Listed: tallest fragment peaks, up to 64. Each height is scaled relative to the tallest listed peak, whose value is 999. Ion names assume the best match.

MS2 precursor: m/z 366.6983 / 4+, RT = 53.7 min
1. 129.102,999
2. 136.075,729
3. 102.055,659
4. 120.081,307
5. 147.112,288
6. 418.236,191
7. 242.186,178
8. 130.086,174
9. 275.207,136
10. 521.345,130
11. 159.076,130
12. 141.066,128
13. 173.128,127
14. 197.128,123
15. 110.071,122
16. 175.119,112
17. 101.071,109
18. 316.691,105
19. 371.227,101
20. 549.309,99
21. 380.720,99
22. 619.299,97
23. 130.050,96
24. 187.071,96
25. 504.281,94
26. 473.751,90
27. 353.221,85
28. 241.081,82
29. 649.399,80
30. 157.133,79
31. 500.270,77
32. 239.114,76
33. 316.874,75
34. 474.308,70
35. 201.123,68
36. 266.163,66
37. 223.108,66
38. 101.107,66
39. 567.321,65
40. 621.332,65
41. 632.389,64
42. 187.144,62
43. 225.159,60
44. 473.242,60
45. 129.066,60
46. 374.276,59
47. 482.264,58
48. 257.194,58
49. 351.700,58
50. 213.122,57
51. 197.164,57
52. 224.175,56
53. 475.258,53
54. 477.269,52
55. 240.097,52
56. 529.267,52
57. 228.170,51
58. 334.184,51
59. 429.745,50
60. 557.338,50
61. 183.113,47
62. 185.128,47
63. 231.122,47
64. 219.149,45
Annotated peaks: y1 at 147.112; y2 at 275.207; y3 at 374.276; y4 at 521.345; y5 at 649.399; y7(2+) at 418.236; b2 at 242.186; b3 at 371.227; b4 at 500.270; y1-H2O at 129.102; y1-NH3 at 130.086; y2-H2O at 257.194; y5-NH3(2+) at 316.691; y6-H2O(2+) at 380.720; y8-H2O(2+) at 473.751; b2-H2O at 224.175; b2-NH3 at 225.159; b3-H2O at 353.221; b4-H2O at 482.264; a1 at 101.107; Q immonium at 101.071; E immonium at 102.055; F immonium at 120.081
Suggested sequence: KLEEEGEQFVKK (prob. 0.99)
Mods: none
Chemical formula: C65H106N16O22
Error: -1.8 ppm
Matched intensity: 53%
Cleavages seen: 9 of 11
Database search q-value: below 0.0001
Stretches of unproven order: K1-L2, G6-E7

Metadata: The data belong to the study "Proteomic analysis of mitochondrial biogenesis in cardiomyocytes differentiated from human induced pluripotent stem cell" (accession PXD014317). The study covers Homo sapiens and Mus musculus. The sample: material: heart; time: adult (90 days); extract: mitochondria-enriched protein extract. Protease used: trypsin. Measurements were performed with Q Exactive as the instrument.